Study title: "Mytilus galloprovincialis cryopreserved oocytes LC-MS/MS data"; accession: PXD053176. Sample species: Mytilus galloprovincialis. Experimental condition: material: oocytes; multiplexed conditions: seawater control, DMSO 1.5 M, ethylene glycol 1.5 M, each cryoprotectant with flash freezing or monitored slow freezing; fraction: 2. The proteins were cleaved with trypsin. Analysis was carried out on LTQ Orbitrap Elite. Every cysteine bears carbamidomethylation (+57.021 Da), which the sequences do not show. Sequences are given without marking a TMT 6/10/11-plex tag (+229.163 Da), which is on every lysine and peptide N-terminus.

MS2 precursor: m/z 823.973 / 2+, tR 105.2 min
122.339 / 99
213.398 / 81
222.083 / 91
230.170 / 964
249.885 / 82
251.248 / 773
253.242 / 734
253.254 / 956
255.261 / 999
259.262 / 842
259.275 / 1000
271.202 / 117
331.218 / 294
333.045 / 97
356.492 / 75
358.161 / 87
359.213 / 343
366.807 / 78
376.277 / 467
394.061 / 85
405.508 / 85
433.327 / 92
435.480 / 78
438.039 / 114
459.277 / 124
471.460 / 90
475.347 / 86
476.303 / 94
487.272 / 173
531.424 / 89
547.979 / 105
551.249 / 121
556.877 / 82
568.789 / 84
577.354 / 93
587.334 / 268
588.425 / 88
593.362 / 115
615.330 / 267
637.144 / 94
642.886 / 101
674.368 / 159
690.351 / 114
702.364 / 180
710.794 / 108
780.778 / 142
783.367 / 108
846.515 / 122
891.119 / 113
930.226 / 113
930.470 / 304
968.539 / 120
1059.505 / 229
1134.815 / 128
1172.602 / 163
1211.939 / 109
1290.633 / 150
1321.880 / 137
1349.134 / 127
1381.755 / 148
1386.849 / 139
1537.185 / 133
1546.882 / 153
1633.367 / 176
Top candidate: EQQSVEELVK
Confidence: near certain, 99%
Mods: only the fixed ones; Elemental formula: C66[13C]8H125N15[15N]2O24; Calculated mass: 1645.9292 Da; Matched intensity: 31%; Backbone bonds with an ion: 9 of 9; Protein match: Vitellogenin (MGAL_10B083961, A0A8B6F3S5); Location: 1775-1784; Neutral mass: 1645.931 Da
Fragment ions:
* 230.17 = tag ion
* 331.22 = a1+
* 358.16 = int. VEE
* 359.21 = b1+
* 376.28 = y1+
* 459.28 = a2+
* 475.35 = y2+
* 487.27 = b2+
* 587.33 = a3+
* 588.43 = y3+
* 615.33 = b3+
* 674.37 = a4+
* 702.36 = b4+
* 846.52 = y5+
* 930.47 = b6+
* 1059.51 = b7+
* 1172.60 = b8+